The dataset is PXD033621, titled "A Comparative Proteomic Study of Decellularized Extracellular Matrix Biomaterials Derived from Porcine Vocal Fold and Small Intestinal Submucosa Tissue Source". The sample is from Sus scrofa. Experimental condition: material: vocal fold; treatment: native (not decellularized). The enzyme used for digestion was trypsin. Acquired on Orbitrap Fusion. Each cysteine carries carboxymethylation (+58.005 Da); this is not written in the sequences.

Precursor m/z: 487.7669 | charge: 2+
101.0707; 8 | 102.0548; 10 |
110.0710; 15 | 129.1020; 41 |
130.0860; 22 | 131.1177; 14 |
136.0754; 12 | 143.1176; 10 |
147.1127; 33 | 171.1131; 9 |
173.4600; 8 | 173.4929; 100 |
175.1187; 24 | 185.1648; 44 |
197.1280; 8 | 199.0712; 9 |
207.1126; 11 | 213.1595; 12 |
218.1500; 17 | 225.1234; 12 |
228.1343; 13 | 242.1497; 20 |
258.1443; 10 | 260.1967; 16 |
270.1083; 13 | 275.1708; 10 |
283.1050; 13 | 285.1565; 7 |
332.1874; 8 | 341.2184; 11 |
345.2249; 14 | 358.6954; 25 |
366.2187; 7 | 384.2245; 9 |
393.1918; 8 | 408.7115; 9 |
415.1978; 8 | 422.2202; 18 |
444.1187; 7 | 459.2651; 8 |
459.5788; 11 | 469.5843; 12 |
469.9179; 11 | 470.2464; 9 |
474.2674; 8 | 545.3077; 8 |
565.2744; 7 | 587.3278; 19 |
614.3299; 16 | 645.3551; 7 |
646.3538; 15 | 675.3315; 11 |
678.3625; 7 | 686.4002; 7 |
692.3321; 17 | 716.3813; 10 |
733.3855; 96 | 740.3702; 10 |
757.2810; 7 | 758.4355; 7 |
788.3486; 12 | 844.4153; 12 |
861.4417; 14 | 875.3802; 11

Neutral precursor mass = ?
973.519 Da, from (m/z − 1.00728) × 2.

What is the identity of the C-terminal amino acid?
Arginine (R)

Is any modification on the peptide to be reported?
Negative.

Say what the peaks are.
175.1187 y1
345.2249 y3
474.2674 y4
545.3077 y5
646.3538 y6
733.3855 y7
861.4417 y8
242.1497 b2
844.4153 y8-17
422.2202 y8-18^2+
225.1234 b2-17
101.0707 Imm-Q
102.0548 Imm-E

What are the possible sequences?
* IQSTAEGIR 99%

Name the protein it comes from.
Myomesin-1 (MYOM1, A0A480KXA1), residues 1436 to 1444 (other genes whose proteins hold it: 4).